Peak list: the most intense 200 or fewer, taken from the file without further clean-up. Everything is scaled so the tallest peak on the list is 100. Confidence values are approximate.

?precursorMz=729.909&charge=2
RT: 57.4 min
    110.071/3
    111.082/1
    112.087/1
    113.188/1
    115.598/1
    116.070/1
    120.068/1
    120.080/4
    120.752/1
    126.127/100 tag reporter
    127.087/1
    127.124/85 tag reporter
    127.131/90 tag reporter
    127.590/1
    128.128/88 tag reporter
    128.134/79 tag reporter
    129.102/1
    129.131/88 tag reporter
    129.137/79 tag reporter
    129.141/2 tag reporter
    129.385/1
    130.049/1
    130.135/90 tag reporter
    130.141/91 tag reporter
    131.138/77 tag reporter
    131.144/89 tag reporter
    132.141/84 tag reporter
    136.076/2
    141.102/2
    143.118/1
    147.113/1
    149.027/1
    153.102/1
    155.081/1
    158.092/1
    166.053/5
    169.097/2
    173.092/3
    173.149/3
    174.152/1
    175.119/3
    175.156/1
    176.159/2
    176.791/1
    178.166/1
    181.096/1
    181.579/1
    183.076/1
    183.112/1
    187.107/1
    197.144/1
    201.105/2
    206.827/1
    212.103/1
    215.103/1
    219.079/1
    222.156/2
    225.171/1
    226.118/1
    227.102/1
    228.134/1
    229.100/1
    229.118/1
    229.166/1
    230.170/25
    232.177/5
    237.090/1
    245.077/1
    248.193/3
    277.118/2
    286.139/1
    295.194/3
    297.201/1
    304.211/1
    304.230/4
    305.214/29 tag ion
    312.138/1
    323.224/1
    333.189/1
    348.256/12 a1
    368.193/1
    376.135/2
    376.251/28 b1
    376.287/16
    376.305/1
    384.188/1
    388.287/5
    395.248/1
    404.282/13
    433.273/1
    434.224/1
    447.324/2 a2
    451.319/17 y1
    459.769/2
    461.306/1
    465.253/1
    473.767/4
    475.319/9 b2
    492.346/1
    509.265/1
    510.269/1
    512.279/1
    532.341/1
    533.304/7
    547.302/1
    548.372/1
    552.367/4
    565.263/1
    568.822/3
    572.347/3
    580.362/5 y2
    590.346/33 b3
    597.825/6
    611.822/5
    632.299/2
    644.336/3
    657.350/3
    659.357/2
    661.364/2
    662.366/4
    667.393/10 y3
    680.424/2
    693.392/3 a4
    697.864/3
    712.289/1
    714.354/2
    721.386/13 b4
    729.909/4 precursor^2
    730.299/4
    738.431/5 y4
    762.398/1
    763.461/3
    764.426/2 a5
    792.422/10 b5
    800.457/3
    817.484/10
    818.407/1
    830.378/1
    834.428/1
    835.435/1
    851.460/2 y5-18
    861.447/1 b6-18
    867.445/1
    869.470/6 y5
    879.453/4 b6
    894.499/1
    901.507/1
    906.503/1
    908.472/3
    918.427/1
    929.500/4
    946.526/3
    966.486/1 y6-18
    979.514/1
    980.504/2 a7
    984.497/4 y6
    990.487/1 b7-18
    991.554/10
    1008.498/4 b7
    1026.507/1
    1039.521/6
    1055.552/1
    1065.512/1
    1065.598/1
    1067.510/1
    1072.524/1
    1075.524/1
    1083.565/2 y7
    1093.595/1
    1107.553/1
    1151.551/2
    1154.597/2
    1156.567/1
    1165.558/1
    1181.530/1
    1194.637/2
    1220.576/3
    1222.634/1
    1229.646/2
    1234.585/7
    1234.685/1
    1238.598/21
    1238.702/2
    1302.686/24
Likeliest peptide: [TMTpro]-AVDMASEK[TMTpro] (0.99)
Modified residues: a TMTpro tag on the N-terminus and a TMTpro tag on K8 | Molecular formula: C50[13C]14H109N11[15N]4O20S | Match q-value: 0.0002 | Source protein: SAP domain-containing ribonucleoprotein (Sarnp, Q9D1J3) | Protein's organism: Mus musculus | Residues whose order the peaks leave open: none

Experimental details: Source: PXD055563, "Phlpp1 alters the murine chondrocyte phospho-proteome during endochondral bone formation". Sample organism: Mus musculus. Protease used: trypsin. Instrument = Orbitrap Fusion Lumos.